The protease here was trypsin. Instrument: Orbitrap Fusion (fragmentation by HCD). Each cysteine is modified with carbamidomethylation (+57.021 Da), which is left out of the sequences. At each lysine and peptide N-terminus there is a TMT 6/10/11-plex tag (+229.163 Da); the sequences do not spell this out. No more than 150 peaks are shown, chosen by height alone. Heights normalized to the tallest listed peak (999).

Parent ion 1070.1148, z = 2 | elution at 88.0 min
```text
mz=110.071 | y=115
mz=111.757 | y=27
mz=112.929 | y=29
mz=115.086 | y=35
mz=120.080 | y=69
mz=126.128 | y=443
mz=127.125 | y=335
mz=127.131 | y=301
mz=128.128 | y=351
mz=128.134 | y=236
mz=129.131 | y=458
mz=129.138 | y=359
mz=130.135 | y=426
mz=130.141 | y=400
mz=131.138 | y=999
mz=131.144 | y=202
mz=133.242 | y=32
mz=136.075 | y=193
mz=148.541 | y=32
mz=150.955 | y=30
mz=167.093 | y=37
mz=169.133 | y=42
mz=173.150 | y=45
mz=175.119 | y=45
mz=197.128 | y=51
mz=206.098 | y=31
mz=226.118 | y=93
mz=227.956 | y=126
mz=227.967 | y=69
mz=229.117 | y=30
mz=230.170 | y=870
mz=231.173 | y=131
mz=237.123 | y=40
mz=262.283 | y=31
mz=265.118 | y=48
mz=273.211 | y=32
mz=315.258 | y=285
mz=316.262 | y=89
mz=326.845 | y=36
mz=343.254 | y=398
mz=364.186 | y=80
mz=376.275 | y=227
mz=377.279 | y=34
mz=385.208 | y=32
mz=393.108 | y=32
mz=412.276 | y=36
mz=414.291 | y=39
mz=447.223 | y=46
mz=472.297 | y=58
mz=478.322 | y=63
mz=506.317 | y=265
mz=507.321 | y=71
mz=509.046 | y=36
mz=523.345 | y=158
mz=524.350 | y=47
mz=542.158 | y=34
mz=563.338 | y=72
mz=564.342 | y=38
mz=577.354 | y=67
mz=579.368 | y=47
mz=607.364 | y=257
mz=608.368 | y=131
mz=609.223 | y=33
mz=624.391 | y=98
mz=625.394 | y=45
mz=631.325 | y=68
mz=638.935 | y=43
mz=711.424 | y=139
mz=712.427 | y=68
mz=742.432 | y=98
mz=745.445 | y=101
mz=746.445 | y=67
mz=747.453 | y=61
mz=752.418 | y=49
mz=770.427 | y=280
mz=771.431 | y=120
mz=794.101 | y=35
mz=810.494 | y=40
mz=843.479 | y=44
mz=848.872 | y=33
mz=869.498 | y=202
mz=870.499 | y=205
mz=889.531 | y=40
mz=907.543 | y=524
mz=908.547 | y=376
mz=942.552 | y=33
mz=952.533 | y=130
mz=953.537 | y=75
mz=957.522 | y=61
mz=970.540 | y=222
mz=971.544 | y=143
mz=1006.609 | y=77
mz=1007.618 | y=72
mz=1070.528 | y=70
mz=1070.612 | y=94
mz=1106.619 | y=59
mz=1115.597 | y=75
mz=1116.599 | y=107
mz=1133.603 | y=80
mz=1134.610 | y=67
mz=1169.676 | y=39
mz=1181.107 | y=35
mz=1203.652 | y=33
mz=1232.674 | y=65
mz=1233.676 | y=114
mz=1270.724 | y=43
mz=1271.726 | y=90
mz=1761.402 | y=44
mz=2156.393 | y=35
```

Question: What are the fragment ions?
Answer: 376.275 y1 +K, 523.345 y2 +F, 624.391 y3 +T, 711.424 y4 +S, 810.494 y5 +V, 907.543 y6 +P, 1006.609 y7 +V, 1169.676 y8 +Y, 1270.724 y9 +T, 343.254 b1 +L, 506.317 b2 +Y, 607.364 b3 +T, 770.427 b4 +Y, 869.498 b5 +V, 970.540 b6 +T, 1133.603 b7 +Y, 1232.674 b8 +V, 889.531 y6-H2O, 752.418 b4-H2O, 952.533 b6-H2O, 1115.597 b7-H2O, 315.258 a1, 478.322 a2, 579.368 a3, 742.432 a4, 942.552 a6, 169.133 internal VP-CO, 197.128 internal VP, 237.123 internal YT-CO, 265.118 internal YT, 364.186 internal TYV, 385.208 internal PVST, 120.080 imm. F, 136.075 imm. Y, 230.170 cleaved tag, 126.128 reporter ion, 127.125 reporter ion, 127.131 reporter ion, 128.128 reporter ion, 128.134 reporter ion, 129.131 reporter ion, 129.138 reporter ion, 130.135 reporter ion, 130.141 reporter ion, 131.138 reporter ion, 131.144 reporter ion, 231.173 cleaved tag 13C, 316.262 a1 13C, 377.279 y1 13C, 507.321 b2 13C, 524.350 y2 13C, 608.368 b3 13C, 625.394 y3 13C, 712.427 y4 13C, 771.431 b4 13C, 870.499 b5 13C, 908.547 y6 13C, 953.537 b6-H2O 13C, 971.544 b6 13C, 1007.618 y7 13C, 1134.610 b7 13C

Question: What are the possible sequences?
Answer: LYTYVTYVPVSTFK
Probability: 0.99

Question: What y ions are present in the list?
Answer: y1, y2, y3, y4, y5, y6, y7, y8 and y9.

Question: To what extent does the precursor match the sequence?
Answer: With a calculated m/z of 1070.1107, the error comes to +3.8 ppm.